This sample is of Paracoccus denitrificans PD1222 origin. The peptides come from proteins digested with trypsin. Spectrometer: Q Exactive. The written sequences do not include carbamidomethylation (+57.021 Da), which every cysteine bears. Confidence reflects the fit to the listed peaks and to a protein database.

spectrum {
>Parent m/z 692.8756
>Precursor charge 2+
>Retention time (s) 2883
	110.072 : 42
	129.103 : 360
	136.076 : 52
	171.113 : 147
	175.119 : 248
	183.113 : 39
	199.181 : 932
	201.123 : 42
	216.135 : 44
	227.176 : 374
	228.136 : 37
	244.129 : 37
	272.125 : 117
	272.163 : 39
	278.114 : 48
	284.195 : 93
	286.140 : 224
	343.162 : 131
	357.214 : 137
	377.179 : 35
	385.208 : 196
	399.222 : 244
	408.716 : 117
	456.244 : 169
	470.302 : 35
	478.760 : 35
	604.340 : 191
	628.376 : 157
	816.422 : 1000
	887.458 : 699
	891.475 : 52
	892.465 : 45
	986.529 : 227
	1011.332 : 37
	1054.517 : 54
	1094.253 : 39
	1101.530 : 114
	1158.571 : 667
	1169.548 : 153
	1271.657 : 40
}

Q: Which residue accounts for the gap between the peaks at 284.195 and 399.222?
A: That is a gap of 115.027, so it matches aspartate (D) (residue mass 115.027).

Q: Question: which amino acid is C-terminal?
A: That is arginine (R).

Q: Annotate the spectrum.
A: 175.119 y1 +R, 604.340 y5, 816.422 y7 +PD, 408.716 y7^2, 887.458 y8 +A, 986.529 y9 +V, 1158.571 y11 +GD, 1271.657 y12 +L, 227.176 b2 +IL, 284.195 b3 +G, 399.222 b4 +D, 199.181 a2, 171.113 int. LG, 183.113 int. VT-18, 201.123 int. VT, 228.136 int. QV, 272.125 int. GDV, 286.140 int. LGD, 343.162 int. DQV, 385.208 int. LGDV

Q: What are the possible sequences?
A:
1. ILGDVAPDQVTTR: 99%

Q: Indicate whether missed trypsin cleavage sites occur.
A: No missed cleavages.

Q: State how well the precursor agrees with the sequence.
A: Theoretical m/z = 692.8752, thus error = +0.6 ppm.